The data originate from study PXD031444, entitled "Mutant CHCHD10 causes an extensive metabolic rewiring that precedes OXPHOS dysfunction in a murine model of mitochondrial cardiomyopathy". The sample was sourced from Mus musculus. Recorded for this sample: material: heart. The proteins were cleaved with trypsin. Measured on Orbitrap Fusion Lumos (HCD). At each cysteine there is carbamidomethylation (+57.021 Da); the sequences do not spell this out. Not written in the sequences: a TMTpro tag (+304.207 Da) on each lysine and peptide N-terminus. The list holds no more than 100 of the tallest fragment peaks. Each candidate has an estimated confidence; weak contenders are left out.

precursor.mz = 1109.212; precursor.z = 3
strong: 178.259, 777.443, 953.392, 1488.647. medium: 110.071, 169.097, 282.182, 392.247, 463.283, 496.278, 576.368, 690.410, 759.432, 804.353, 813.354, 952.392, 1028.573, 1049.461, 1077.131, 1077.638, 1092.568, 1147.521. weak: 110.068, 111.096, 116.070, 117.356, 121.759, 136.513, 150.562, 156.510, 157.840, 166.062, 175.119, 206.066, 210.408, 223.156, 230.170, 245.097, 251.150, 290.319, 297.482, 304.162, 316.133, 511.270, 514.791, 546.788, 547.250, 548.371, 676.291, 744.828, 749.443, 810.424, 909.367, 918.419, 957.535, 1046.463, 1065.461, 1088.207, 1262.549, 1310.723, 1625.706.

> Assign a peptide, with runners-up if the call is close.
SAINSPM[+15.9949]APALVDIHPEDTQLEENEER
Probability: 99%

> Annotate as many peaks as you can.
175.119 y1
304.162 y2
547.250 y4
676.291 y5
918.419 y7
1147.521 y9
1262.549 y10
1488.647 y12
744.828 y12^2
1625.706 y13
813.354 y13^2
392.247 b1
463.283 b2
576.368 b3
690.410 b4
777.443 b5
1092.568 b8
804.353 y13-H2O^2
759.432 b5-H2O
957.535 b7-CH4SO
1028.573 b8-CH4SO
548.371 a3
749.443 a5
169.097 internal AP
223.156 internal IH-CO
245.097 internal PM[+15.9949]
251.150 internal IH
282.182 internal PAL
316.133 internal PM[+15.9949]A
496.278 internal PALVD
110.071 immonium H

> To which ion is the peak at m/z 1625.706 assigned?
m/z: 1625.706 | Ion: y13 | Description: the last 13 residues (HPEDTQLEENEER), charge 1+

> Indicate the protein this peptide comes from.
Beta-parvin (Parvb, Q9ES46), residues 48 to 74.

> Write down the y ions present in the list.
y1, y2, y4, y5, y7, y9, y10, y12 and y13.

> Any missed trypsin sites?
No missed sites.